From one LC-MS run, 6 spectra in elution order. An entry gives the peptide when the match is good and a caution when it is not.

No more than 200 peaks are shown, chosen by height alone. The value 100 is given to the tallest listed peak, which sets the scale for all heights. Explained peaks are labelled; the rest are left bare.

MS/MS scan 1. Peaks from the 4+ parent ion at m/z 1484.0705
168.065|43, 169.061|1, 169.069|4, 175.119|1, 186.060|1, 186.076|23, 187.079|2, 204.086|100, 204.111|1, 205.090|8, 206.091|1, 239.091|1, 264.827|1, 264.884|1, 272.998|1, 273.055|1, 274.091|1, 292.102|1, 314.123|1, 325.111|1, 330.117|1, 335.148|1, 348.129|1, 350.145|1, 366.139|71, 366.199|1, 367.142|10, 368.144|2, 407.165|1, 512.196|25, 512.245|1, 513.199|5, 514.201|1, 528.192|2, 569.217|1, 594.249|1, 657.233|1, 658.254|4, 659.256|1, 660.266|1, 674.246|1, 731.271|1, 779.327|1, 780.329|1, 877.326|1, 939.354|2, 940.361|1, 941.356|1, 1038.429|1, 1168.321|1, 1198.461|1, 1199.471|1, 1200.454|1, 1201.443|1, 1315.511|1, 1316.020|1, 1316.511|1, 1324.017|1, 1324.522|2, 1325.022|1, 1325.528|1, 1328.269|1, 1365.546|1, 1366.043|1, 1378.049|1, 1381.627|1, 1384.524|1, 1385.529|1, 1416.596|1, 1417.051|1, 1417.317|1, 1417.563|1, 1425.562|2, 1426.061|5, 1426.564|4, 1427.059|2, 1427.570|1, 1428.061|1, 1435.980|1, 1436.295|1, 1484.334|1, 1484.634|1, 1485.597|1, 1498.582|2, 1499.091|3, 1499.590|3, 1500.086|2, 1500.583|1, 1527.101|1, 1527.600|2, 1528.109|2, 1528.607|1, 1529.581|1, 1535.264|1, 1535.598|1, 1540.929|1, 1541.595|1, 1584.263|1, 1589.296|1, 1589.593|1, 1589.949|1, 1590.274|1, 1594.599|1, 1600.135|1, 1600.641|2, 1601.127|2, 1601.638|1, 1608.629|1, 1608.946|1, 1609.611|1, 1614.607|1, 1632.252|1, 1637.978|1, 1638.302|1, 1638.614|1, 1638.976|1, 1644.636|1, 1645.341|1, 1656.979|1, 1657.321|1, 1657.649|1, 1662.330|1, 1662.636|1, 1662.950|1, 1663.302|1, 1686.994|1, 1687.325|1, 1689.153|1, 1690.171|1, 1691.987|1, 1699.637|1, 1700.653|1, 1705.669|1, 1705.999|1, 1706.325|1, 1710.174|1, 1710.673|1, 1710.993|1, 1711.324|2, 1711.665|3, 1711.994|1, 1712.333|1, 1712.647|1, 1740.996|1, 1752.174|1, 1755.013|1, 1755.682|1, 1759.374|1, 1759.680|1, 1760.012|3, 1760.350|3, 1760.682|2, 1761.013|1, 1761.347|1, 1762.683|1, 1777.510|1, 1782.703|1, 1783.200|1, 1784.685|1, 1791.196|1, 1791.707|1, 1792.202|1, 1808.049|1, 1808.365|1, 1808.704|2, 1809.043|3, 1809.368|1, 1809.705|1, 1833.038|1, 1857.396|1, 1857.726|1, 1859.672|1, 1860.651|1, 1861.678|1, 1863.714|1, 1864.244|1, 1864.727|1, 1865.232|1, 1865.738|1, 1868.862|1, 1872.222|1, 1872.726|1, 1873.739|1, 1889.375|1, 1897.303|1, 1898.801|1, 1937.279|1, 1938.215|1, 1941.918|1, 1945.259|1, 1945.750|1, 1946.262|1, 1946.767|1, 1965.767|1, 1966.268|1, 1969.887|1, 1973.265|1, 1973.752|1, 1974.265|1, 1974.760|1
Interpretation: unassigned

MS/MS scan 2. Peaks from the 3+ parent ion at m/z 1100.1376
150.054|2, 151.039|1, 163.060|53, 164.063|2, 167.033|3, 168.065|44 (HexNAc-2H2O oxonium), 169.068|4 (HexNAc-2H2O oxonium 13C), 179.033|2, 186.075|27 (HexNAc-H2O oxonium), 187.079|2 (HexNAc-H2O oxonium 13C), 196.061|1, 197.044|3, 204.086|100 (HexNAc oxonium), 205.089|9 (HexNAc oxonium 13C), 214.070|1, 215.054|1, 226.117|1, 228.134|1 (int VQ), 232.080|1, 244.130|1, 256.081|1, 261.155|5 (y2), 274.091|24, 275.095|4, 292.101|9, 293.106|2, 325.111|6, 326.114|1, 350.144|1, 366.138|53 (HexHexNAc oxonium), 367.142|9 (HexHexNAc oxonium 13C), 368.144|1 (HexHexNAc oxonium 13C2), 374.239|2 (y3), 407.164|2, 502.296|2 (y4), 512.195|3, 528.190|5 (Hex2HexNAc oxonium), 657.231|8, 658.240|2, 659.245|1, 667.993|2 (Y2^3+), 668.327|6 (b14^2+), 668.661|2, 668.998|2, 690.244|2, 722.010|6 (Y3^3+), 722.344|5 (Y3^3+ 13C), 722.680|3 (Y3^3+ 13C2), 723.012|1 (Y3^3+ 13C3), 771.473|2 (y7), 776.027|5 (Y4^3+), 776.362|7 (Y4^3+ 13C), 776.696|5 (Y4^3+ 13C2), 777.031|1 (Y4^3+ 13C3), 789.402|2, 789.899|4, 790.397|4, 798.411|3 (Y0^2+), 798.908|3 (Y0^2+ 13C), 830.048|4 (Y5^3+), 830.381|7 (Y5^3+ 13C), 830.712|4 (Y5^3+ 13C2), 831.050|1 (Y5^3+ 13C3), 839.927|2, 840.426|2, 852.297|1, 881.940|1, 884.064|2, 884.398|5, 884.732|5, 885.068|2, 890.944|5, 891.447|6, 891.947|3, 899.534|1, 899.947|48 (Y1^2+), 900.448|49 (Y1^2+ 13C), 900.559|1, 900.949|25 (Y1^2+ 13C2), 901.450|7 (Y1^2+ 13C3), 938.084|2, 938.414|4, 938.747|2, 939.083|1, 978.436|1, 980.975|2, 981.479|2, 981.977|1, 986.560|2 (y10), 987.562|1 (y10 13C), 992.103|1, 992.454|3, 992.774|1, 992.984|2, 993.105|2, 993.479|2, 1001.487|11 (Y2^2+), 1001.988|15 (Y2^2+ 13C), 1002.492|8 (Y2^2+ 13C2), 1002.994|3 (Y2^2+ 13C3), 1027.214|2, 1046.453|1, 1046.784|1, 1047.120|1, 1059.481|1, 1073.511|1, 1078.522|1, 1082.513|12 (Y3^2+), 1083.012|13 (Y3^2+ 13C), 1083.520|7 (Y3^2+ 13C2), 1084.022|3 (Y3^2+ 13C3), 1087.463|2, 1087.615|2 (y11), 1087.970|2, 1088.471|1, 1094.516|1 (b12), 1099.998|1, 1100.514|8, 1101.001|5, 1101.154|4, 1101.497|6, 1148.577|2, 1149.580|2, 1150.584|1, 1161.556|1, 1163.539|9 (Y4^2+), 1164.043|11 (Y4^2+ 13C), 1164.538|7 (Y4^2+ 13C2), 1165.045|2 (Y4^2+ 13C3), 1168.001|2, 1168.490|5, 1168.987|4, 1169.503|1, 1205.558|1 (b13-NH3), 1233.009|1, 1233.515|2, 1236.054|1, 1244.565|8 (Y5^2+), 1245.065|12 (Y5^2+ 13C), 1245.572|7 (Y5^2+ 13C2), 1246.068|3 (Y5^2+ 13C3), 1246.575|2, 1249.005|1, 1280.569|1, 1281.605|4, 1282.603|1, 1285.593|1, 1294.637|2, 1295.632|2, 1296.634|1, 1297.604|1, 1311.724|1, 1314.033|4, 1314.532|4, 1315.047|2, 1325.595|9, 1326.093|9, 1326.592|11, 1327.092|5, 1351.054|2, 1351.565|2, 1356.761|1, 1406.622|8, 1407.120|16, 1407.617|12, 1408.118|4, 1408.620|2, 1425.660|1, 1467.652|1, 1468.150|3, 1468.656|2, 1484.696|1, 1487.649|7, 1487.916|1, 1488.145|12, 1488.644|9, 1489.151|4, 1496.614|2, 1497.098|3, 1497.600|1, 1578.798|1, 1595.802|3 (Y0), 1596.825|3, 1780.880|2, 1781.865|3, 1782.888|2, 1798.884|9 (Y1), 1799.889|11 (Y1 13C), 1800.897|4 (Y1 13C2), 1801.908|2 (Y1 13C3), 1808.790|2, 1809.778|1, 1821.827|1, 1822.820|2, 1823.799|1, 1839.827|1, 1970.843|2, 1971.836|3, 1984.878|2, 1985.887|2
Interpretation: EAGNHTSGAGLVQINK with an N-glycan of about 1703 Da, composition not settled
How sure: fairly confident

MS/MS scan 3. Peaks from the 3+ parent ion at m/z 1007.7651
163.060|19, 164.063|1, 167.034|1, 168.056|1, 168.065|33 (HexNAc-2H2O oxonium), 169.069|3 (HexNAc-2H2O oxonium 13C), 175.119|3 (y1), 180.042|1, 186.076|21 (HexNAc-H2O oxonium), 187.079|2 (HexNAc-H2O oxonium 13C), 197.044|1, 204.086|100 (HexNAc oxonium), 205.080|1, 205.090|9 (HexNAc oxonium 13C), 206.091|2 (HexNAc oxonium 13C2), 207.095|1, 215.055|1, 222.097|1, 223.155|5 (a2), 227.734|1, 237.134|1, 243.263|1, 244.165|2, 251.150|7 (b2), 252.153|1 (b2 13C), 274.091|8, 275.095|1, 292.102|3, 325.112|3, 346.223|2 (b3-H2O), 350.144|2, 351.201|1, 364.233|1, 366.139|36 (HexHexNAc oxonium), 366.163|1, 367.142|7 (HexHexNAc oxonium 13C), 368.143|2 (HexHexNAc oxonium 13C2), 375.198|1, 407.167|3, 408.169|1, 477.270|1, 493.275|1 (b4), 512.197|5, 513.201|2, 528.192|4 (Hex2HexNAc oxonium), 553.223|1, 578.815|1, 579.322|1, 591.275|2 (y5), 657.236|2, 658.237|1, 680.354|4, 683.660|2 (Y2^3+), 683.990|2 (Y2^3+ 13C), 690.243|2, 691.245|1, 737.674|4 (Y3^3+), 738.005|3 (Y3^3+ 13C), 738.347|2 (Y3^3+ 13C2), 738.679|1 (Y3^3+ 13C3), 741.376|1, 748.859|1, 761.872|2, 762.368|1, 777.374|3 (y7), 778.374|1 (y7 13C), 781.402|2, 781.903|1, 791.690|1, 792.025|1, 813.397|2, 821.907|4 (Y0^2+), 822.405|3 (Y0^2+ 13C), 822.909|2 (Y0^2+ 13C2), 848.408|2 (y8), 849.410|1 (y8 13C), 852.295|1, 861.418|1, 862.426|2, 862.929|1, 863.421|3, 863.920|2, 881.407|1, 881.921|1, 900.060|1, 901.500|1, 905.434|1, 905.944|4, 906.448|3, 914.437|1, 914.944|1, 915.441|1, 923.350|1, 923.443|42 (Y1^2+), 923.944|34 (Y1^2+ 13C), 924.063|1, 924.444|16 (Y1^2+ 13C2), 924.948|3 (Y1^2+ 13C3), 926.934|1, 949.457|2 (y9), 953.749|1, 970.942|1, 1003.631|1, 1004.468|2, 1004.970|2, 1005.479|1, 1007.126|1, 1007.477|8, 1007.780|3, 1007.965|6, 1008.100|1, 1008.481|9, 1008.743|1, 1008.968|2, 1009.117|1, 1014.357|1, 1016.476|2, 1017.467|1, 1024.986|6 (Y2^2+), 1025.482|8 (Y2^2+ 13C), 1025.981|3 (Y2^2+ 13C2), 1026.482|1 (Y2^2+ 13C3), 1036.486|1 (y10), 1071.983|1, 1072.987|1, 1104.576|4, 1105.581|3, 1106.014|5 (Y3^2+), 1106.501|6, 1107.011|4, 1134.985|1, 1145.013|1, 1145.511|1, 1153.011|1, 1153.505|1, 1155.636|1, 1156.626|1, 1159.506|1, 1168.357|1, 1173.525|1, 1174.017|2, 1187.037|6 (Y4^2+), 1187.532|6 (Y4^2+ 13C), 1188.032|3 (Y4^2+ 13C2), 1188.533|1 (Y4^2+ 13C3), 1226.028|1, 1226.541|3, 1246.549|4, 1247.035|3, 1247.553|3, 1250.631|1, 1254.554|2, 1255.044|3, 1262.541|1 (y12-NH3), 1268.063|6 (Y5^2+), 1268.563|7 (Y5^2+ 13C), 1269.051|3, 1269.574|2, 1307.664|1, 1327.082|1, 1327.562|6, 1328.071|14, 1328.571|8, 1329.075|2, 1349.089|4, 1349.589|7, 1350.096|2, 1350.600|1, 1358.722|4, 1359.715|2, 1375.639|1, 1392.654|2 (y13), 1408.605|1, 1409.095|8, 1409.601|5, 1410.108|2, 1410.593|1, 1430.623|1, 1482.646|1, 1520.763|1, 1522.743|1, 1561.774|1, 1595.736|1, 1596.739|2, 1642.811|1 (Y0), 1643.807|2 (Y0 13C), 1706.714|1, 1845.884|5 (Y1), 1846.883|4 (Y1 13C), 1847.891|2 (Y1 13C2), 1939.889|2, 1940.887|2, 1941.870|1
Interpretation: HLLENSTASVSEAER carrying about 1378 Da of N-glycan of unsettled composition
How sure: fairly confident

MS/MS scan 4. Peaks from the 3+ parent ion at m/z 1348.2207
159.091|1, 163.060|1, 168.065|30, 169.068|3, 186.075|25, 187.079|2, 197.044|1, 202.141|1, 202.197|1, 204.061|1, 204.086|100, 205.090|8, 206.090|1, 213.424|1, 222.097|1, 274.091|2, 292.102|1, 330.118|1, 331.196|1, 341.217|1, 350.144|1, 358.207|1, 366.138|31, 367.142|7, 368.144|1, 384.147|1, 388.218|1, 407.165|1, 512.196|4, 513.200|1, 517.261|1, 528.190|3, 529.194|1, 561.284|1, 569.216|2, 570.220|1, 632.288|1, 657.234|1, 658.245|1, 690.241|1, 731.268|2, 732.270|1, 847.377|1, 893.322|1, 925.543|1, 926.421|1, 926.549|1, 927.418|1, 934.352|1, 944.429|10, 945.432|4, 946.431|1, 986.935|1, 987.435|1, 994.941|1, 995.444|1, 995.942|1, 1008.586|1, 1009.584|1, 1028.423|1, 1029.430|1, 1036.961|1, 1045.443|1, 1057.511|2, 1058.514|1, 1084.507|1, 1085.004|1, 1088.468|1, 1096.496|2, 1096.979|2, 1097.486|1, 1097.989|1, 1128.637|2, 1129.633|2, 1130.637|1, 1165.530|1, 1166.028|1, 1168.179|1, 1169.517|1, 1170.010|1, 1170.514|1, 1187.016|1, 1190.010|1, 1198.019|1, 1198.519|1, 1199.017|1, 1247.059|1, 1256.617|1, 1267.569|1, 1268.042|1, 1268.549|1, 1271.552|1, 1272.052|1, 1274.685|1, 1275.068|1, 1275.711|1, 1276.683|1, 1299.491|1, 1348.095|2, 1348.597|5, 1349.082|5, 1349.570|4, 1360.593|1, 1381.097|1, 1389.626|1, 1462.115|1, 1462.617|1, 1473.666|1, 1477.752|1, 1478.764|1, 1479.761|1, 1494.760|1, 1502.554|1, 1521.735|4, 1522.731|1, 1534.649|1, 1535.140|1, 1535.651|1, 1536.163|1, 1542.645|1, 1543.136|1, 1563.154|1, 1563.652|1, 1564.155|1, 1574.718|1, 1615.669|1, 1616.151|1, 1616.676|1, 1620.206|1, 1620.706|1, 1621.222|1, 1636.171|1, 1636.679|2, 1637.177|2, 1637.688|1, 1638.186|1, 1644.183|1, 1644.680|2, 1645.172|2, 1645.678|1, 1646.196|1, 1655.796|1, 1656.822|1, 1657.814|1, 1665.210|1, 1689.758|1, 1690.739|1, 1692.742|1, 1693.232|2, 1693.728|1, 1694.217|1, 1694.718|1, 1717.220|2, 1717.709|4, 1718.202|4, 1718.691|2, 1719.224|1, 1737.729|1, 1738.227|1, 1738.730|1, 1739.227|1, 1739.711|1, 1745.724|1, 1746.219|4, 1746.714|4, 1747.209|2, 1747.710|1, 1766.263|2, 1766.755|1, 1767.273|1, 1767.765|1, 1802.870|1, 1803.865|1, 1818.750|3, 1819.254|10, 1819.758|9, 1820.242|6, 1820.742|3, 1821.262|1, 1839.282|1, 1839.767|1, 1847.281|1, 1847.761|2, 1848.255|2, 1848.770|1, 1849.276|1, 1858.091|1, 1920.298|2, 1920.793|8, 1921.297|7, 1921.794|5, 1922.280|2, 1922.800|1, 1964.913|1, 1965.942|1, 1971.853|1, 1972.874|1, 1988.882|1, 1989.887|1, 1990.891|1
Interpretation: no reliable match

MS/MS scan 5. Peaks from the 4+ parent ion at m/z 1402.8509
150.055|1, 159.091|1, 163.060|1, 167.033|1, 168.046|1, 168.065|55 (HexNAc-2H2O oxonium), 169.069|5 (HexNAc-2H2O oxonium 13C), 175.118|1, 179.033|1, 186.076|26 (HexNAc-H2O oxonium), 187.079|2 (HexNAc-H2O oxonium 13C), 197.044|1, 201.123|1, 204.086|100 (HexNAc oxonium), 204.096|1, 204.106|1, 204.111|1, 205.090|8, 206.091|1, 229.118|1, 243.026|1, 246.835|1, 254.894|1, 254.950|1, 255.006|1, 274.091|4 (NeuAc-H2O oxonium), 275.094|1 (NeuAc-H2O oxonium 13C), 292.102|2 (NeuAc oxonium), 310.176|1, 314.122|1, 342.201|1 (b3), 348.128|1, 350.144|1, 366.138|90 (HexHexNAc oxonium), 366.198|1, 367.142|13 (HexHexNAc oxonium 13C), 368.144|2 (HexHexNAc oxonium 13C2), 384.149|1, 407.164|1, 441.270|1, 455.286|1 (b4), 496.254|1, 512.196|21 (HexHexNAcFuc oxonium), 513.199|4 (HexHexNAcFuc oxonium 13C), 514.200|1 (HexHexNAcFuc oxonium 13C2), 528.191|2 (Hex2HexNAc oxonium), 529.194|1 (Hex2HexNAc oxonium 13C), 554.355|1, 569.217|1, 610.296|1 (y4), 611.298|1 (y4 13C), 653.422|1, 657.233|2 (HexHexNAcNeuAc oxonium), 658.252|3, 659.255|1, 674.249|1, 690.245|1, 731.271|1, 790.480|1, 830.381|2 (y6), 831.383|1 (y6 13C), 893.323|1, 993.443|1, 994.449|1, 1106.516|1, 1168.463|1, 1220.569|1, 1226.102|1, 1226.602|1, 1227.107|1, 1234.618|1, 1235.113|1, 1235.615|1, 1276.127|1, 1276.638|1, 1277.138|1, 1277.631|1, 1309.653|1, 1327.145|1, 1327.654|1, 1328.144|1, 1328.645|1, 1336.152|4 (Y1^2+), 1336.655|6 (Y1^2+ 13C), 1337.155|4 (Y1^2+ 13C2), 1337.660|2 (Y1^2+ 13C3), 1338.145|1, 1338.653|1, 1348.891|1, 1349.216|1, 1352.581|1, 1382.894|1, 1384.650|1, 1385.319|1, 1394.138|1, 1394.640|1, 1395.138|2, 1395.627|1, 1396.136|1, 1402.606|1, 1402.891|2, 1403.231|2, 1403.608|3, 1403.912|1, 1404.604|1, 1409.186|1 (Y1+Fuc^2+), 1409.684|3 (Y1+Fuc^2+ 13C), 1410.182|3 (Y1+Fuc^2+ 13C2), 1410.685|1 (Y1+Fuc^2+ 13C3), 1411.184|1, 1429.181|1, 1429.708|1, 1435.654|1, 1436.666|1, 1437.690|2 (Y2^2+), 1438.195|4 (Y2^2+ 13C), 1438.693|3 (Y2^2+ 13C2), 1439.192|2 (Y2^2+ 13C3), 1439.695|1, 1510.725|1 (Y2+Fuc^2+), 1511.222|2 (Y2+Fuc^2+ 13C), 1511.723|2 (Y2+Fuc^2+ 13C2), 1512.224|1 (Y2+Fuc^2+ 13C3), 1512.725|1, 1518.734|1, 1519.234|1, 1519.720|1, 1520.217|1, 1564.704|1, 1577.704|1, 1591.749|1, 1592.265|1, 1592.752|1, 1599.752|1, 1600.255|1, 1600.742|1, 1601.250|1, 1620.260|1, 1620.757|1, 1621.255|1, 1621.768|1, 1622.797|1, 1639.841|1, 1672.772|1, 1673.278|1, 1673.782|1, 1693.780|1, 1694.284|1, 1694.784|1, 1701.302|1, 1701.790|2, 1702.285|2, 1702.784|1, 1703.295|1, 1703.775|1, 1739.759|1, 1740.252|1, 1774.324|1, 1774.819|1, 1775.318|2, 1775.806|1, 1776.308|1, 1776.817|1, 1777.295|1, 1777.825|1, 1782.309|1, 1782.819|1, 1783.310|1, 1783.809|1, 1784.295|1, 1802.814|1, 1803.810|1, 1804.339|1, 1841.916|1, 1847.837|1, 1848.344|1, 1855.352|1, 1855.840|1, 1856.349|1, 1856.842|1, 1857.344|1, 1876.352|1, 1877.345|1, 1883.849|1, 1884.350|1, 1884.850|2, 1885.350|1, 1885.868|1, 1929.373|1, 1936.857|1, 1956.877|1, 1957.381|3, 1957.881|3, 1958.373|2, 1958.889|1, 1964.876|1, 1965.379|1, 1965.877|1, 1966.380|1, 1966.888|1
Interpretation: EVLLVVHNESQNLYGYNWYK plus an N-glycan near 3139 Da; its composition is open, taking the precursor as the M+1 isotope peak
How sure: fairly confident

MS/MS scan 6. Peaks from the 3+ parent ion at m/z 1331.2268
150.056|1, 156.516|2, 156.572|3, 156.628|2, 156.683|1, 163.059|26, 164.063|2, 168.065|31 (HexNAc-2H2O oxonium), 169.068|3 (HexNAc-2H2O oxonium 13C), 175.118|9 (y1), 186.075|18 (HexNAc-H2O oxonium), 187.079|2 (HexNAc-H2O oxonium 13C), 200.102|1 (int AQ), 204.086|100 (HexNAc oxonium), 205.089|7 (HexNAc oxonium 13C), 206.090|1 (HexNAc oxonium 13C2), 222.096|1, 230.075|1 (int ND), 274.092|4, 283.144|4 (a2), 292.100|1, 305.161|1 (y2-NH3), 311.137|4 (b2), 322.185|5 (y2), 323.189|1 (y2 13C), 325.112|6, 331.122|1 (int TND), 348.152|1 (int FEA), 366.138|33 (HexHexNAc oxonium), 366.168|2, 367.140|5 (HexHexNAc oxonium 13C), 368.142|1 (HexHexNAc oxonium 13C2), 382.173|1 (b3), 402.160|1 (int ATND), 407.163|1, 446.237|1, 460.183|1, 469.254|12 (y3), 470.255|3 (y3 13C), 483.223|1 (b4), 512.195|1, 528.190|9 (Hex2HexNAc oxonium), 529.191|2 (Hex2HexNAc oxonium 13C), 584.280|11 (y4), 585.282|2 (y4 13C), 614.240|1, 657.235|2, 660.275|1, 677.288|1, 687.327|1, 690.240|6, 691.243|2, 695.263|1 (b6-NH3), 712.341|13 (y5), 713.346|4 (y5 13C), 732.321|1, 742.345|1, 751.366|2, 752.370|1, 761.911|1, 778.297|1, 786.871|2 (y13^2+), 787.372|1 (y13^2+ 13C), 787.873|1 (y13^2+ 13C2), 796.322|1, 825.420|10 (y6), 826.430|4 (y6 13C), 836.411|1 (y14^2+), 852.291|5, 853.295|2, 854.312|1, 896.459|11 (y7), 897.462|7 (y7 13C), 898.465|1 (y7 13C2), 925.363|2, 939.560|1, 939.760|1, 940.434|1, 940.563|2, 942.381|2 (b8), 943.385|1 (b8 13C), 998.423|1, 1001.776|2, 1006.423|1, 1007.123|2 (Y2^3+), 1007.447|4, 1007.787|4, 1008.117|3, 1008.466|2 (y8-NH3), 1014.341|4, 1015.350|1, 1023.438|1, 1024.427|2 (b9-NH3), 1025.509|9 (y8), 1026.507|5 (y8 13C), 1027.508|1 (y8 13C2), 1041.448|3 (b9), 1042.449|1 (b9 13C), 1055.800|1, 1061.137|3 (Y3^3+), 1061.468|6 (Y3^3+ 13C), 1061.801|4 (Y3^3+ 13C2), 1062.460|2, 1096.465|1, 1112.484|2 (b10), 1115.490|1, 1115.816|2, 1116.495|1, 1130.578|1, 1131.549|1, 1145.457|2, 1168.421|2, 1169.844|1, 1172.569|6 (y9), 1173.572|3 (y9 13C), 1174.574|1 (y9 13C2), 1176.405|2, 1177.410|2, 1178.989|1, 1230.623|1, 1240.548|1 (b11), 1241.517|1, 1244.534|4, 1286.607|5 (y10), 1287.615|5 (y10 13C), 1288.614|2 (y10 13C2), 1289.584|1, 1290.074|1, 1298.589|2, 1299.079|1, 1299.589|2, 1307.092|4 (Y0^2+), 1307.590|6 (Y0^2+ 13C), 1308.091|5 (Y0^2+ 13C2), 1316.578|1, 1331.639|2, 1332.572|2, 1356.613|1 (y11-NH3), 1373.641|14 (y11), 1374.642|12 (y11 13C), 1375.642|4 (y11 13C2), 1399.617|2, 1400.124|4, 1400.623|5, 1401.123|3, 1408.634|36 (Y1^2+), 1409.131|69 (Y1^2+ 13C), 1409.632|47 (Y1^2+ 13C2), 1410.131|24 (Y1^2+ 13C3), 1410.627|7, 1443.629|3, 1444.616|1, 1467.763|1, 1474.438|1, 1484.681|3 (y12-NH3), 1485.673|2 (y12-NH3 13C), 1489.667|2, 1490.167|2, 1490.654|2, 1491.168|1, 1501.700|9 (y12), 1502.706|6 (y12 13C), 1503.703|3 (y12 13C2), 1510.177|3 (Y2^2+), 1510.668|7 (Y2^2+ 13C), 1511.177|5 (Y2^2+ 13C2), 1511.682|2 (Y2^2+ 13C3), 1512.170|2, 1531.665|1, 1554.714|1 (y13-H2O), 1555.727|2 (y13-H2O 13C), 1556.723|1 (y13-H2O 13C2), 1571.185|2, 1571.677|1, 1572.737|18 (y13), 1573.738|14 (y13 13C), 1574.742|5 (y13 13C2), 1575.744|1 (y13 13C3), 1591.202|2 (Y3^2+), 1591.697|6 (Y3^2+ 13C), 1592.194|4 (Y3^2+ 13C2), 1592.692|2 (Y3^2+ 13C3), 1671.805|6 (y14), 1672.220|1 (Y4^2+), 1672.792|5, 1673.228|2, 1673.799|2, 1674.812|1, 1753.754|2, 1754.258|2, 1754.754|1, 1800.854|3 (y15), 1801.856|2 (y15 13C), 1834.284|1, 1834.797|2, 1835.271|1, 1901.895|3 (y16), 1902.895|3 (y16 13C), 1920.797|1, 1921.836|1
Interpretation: FYATNDTEVAQSNFEALQDFFR plus an N-glycan near 1378 Da; its composition is open
How sure: fairly confident

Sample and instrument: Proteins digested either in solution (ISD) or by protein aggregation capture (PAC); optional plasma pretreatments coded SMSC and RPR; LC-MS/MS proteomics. Peptides were generated by digestion with trypsin. Method used for fragmentation: HCD.